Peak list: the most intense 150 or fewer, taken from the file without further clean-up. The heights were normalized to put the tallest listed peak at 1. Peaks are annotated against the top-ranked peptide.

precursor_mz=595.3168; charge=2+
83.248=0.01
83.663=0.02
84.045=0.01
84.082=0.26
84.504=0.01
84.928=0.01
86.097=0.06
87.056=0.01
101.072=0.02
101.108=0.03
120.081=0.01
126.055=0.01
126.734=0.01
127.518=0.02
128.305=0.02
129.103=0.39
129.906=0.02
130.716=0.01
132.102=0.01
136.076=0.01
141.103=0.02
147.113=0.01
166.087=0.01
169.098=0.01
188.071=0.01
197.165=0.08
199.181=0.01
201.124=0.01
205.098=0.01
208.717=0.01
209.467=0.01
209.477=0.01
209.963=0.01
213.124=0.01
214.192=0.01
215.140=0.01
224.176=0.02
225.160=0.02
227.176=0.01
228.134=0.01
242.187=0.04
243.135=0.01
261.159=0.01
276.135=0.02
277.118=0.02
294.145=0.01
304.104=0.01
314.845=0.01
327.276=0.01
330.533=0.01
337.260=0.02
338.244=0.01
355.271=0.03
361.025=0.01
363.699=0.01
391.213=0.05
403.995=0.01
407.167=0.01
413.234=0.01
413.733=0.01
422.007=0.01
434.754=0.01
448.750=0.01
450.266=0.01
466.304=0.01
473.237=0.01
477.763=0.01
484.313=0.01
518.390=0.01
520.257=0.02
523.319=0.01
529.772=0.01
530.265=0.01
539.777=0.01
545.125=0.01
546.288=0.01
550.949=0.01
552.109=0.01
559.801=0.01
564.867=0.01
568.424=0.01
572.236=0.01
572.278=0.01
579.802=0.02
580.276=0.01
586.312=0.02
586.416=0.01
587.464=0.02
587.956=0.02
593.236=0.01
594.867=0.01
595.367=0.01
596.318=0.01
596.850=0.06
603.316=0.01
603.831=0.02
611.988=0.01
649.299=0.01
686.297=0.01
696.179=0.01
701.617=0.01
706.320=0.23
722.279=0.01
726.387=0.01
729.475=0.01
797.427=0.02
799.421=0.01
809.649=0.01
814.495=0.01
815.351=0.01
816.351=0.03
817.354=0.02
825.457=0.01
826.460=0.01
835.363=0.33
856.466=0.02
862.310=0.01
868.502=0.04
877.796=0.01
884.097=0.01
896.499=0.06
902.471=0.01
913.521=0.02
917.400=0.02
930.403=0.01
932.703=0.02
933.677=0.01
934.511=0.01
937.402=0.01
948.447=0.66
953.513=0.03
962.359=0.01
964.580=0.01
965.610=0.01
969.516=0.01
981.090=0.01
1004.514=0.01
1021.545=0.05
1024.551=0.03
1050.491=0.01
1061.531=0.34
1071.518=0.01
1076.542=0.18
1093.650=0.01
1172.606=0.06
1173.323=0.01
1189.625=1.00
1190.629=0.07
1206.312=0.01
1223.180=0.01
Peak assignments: 84.05 is immonium E-H2O, 84.08 is immonium K-NH3, 86.10 is immonium L/I, 101.11 is a1, 132.10 is y1, 199.18 is int. LL-CO, 214.19 is a2, 215.14 is int. LE-CO, 224.18 is b2-H2O, 225.16 is b2-NH3, 227.18 is int. LL, 242.19 is b2, 243.14 is int. LE, 327.28 is a3, 337.26 is b3-H2O, 338.24 is b3-NH3, 355.27 is b3, 391.21 is y3, 466.30 is b4-H2O, 484.31 is b4, 520.26 is y4, 529.77 is b9 2+, 586.31 is precursor-H2O 2+, 649.30 is y5, 706.32 is y6, 799.42 is b7, 835.36 is y7, 948.45 is y8, 1061.53 is y9, 1189.63 is precursor, 1190.63 is precursor isotope
What it could be:
- KLLEGEECRL 80%
- KLLEGEECRI 15%
Leucine and isoleucine cannot be told apart here.
Neutral mass: 1188.619 Da

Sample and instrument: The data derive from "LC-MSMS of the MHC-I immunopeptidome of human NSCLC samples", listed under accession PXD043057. Sample: Homo sapiens. Sample conditions: material: lung tumor tissue; clinical group: non-small cell lung carcinoma; extract: MHC class I immunoprecipitation (W6/32), eluted peptides. Keep in mind that nobody digested this sample with a protease before measuring it. The peptides were measured on orbitrap.